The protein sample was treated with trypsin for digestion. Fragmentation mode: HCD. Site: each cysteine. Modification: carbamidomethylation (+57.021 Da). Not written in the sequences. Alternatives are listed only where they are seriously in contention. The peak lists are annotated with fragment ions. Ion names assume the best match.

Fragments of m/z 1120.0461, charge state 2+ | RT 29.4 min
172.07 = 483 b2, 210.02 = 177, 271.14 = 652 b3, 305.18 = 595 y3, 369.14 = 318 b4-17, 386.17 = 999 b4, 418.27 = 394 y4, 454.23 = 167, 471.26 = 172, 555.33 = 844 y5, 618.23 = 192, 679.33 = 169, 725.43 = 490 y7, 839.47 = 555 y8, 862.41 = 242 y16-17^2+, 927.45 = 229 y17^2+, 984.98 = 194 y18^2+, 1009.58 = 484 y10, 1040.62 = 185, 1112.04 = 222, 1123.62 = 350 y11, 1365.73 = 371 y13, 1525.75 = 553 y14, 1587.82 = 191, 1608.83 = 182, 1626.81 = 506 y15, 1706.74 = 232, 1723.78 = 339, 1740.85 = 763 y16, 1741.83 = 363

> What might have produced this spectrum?
NGVDINTCNQNGLNGLHLASK
Match probability: 99%
Other possibilities: none found